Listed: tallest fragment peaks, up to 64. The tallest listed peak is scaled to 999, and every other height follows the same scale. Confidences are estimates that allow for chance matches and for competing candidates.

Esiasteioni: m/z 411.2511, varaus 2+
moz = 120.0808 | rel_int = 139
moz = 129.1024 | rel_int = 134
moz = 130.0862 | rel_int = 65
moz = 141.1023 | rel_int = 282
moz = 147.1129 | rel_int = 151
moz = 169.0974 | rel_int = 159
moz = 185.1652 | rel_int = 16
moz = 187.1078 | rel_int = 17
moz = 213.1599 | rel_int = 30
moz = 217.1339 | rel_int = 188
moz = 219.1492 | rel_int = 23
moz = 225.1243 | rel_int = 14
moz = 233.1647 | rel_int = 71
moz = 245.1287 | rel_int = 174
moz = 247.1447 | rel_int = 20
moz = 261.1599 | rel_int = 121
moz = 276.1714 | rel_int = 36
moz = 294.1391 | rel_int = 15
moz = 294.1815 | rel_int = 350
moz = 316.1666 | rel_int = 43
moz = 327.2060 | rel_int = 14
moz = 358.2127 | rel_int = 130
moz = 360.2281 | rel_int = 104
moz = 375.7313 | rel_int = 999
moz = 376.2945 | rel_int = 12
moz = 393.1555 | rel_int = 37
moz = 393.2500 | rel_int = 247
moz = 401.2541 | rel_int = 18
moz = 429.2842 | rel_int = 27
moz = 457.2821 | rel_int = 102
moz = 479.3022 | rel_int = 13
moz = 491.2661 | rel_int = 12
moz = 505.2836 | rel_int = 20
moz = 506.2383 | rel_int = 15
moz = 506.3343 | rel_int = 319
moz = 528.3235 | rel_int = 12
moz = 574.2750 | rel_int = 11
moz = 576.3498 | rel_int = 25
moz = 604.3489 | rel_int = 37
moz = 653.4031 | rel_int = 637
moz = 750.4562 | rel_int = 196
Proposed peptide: APFIVFK, very strong
Formula: C43H64N8O8; Precursor mass error: +3.6 ppm; Bonds covered: 6 of 6; Measured neutral mass: 820.488 Da
Annotated peaks: y6++ at 375.73; y5 at 653.40; y2 at 294.18; y4 at 506.33; a2 at 141.10; y3 at 393.25; y6 at 750.46; internal PF-CO at 217.13; internal PF at 245.13; b2 at 169.10; y1 at 147.11; F immonium at 120.08; y1-H2O at 129.10; internal PFI at 358.21; internal FI at 261.16; internal FIV at 360.23; internal PFIV at 457.28; internal FI-CO at 233.16; y1-NH3 at 130.09; b3 at 316.17; internal PFIVF at 604.35; y2-H2O at 276.17; internal IV at 213.16; internal VF-CO at 219.15; internal VF at 247.14; internal IV-CO at 185.17; y5++ at 327.21; b5 at 528.32

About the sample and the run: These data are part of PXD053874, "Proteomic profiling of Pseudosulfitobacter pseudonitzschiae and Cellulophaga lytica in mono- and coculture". The study covers Cellulophaga lytica and Pseudosulfitobacter pseudonitzschiae. Experimental condition: material: cells from agar colonies; medium: RMAR agar (1.2% agar). Proteolysis: trypsin. Instrument = Orbitrap Exploris 480; fragmentation = HCD.